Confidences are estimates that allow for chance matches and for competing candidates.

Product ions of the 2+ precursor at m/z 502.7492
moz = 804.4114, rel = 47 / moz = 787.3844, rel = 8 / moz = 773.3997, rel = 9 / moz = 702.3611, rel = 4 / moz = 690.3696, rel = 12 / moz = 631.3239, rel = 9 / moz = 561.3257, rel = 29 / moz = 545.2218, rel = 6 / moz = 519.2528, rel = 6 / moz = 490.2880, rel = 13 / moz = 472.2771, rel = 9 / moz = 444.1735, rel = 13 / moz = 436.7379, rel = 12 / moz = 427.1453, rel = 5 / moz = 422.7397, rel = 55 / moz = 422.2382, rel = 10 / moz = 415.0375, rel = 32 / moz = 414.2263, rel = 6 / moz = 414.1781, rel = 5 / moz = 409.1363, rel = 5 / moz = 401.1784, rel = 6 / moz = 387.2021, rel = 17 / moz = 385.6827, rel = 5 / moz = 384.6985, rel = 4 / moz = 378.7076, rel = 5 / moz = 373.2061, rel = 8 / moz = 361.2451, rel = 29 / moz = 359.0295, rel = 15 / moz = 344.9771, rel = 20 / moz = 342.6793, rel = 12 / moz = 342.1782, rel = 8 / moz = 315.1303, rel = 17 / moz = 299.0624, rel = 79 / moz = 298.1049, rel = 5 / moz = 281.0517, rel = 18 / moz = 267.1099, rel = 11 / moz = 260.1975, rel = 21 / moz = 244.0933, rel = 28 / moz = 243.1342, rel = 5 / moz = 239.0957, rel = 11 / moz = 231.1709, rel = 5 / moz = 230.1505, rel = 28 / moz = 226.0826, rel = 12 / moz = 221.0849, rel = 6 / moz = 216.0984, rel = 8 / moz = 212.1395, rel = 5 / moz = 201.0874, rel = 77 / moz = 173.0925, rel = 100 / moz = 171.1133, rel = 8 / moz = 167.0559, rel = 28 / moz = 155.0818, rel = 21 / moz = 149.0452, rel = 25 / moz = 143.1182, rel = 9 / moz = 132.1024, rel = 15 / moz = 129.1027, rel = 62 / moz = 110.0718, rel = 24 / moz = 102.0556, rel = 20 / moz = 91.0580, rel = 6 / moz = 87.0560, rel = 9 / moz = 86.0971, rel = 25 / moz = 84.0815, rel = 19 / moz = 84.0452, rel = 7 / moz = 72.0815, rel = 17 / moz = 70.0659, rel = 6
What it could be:
1) AENEAETKL: 0.99
Chemical formula: C41H69N11O18; Calculated mass: 1003.4822 Da; Intensity explained: 41%; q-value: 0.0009; Source protein: Bifunctional glutamate/proline--tRNA ligase (EPRS1, P07814); Organism: Homo sapiens; Precursor neutral mass: 1003.484 Da; Order not shown by the fragments: A1-E2
Peak annotations:
moz = 804.4114, rel = 47, ann = y7 / moz = 787.3844, rel = 8, ann = y7-NH3 / moz = 773.3997, rel = 9, ann = n/a / moz = 702.3611, rel = 4, ann = n/a / moz = 690.3696, rel = 12, ann = y6 / moz = 631.3239, rel = 9, ann = n/a / moz = 561.3257, rel = 29, ann = y5 / moz = 545.2218, rel = 6, ann = n/a / moz = 519.2528, rel = 6, ann = n/a / moz = 490.2880, rel = 13, ann = y4 / moz = 472.2771, rel = 9, ann = y4-H2O / moz = 444.1735, rel = 13, ann = b4 / moz = 436.7379, rel = 12, ann = n/a / moz = 427.1453, rel = 5, ann = b4-NH3 / moz = 422.7397, rel = 55, ann = n/a / moz = 422.2382, rel = 10, ann = n/a / moz = 415.0375, rel = 32, ann = n/a / moz = 414.2263, rel = 6, ann = n/a / moz = 414.1781, rel = 5, ann = n/a / moz = 409.1363, rel = 5, ann = n/a / moz = 401.1784, rel = 6, ann = n/a / moz = 387.2021, rel = 17, ann = n/a / moz = 385.6827, rel = 5, ann = n/a / moz = 384.6985, rel = 4, ann = n/a / moz = 378.7076, rel = 5, ann = n/a / moz = 373.2061, rel = 8, ann = n/a / moz = 361.2451, rel = 29, ann = y3 / moz = 359.0295, rel = 15, ann = n/a / moz = 344.9771, rel = 20, ann = n/a / moz = 342.6793, rel = 12, ann = n/a / moz = 342.1782, rel = 8, ann = n/a / moz = 315.1303, rel = 17, ann = b3 / moz = 299.0624, rel = 79, ann = n/a / moz = 298.1049, rel = 5, ann = b3-NH3 / moz = 281.0517, rel = 18, ann = n/a / moz = 267.1099, rel = 11, ann = n/a / moz = 260.1975, rel = 21, ann = y2 / moz = 244.0933, rel = 28, ann = n/a / moz = 243.1342, rel = 5, ann = n/a / moz = 239.0957, rel = 11, ann = n/a / moz = 231.1709, rel = 5, ann = n/a / moz = 230.1505, rel = 28, ann = n/a / moz = 226.0826, rel = 12, ann = n/a / moz = 221.0849, rel = 6, ann = n/a / moz = 216.0984, rel = 8, ann = n/a / moz = 212.1395, rel = 5, ann = n/a / moz = 201.0874, rel = 77, ann = b2 / moz = 173.0925, rel = 100, ann = a2 / moz = 171.1133, rel = 8, ann = n/a / moz = 167.0559, rel = 28, ann = n/a / moz = 155.0818, rel = 21, ann = n/a / moz = 149.0452, rel = 25, ann = n/a / moz = 143.1182, rel = 9, ann = n/a / moz = 132.1024, rel = 15, ann = y1 / moz = 129.1027, rel = 62, ann = n/a / moz = 110.0718, rel = 24, ann = n/a / moz = 102.0556, rel = 20, ann = E immonium / moz = 91.0580, rel = 6, ann = n/a / moz = 87.0560, rel = 9, ann = N immonium / moz = 86.0971, rel = 25, ann = L/I immonium / moz = 84.0815, rel = 19, ann = K-NH3 immonium / moz = 84.0452, rel = 7, ann = E-H2O immonium / moz = 72.0815, rel = 17, ann = n/a / moz = 70.0659, rel = 6, ann = n/a

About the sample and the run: Species: Homo sapiens. Conditions of this sample: strain: HAP1; material: cultured cells; extract: HLA class I immunopeptides (W6/32 immunoprecipitation). No protease step here; the peptides were measured undigested. How were the spectra acquired? On Q Exactive HF, using HCD.